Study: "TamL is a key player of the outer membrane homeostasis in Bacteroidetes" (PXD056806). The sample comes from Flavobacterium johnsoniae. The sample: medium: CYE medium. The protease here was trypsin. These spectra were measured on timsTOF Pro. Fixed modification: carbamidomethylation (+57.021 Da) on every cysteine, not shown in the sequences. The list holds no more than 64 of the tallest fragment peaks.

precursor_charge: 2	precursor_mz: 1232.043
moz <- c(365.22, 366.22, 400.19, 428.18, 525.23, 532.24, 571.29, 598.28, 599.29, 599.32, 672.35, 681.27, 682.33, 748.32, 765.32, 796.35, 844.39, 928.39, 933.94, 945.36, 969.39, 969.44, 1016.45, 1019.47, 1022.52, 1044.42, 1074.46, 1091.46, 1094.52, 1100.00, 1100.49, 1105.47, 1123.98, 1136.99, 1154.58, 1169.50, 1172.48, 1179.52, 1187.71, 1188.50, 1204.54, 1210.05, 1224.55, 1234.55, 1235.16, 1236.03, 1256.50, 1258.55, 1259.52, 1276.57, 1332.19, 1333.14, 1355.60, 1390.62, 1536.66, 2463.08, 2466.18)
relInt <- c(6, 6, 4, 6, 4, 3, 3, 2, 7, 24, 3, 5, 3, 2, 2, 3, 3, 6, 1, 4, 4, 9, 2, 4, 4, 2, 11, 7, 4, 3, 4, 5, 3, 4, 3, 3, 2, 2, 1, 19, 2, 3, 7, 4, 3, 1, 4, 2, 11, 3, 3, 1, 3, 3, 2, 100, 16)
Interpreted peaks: 365.22 = y3+ | 599.32 = y5+ | 844.39 = y7+ | 1016.45 = y9+ | 1188.50 = y11+ | 1259.52 = y12+ | 1100.00 = y20++ | 428.18 = b3+ | 598.28 = b5+ | 928.39 = b8+ | 1091.46 = b9+ | 1204.54 = b10+ | 1390.62 = b12+ | 1355.60 = y13-NH3+ | 796.35 = b7-NH3+ | 1074.46 = b9-NH3+ | 1258.55 = b11-NH3+ | 400.19 = a3+
Proposed sequence: TYYVATNDYLAN(+0.98)GGDNMSFFAK (confidence 0.80) or something else (confidence 0.20)
Neutral mass: 2462.071 Da